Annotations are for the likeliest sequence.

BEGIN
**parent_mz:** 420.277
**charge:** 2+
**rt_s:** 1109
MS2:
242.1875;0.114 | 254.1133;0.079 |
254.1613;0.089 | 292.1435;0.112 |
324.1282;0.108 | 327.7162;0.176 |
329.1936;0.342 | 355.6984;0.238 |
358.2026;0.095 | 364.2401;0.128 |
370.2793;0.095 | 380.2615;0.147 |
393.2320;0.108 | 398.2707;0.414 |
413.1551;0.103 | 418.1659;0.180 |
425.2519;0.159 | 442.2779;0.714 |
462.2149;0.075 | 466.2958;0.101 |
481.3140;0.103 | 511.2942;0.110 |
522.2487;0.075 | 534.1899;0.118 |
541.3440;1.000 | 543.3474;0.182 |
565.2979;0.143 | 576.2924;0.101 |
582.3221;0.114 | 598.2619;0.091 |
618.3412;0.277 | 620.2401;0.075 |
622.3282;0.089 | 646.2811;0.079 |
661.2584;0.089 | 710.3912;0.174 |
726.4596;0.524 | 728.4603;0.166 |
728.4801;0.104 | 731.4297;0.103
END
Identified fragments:
329.1936 y3
442.2779 y4
541.3440 y5
726.4596 y7
398.2707 b4
254.1613 y2-H2O
425.2519 y4-NH3
380.2615 b4-H2O
370.2793 a4
ID: LGKVLGPR
Confidence in the match: 99%
Modifications: none | Molecular formula: C38H70N12O9 | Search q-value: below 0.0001 | Observed mass: 838.539 Da | Order not fixed by the main ion series: G2-K3, G6-R8

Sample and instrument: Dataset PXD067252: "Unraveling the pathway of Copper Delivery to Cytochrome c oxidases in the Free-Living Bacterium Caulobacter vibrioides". Species: Caulobacter vibrioides NA1000. Conditions of this sample: strain: NA1000; material: whole cells. Proteolytic enzyme: trypsin. The instrument in this experiment was timsTOF Pro.